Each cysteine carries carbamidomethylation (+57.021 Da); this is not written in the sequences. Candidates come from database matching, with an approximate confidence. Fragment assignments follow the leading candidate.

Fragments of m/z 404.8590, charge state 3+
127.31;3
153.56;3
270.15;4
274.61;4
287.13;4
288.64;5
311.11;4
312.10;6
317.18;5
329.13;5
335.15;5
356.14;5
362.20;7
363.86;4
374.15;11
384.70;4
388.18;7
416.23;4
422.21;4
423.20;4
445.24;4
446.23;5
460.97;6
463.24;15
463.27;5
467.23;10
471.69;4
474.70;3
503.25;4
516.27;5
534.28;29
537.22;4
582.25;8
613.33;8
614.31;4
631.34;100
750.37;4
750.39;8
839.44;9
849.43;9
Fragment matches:
| m/z | ion |
|---|---|
| 362.20 | y3 +NTK |
| 463.24 | y4 +T |
| 534.28 | y5 +A |
| 631.34 | y6 +P |
| 384.70 | y7(2+) +H |
| 839.44 | y8 +A |
| 374.15 | b3 +CNV |
| 582.25 | b5 +AH |
| 445.24 | y4-H2O |
| 446.23 | y4-NH3 |
| 516.27 | y5-H2O |
| 613.33 | y6-H2O |
| 614.31 | y6-NH3 |
| 750.39 | y7-H2O |
| 356.14 | b3-H2O |
| 474.70 | b9-NH3(2+) |
| 287.13 | internal ATN |
| 388.18 | internal ATNT |
| 422.21 | internal NVAH |
Best hit: CNVAHPATNTK
Assignment confidence: 99%
PTMs: only the fixed ones
Elemental formula: C49H81N17O17S
Monoisotopic mass: 1211.5717 Da
Intensity explained: 71%
Bond coverage: 6 of 10
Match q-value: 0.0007
Neutral mass: 1211.555 Da
Residues whose order the peaks leave open: C1-V3, N9-K11

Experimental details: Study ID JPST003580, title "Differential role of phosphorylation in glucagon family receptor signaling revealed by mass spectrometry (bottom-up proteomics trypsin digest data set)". The sample analysed here came from Homo sapiens. Experimental condition: strain: FreeStyle 293-F; material: cells; treatment: vehicle (DMSO); time: 10 min. The digest was prepared with trypsin.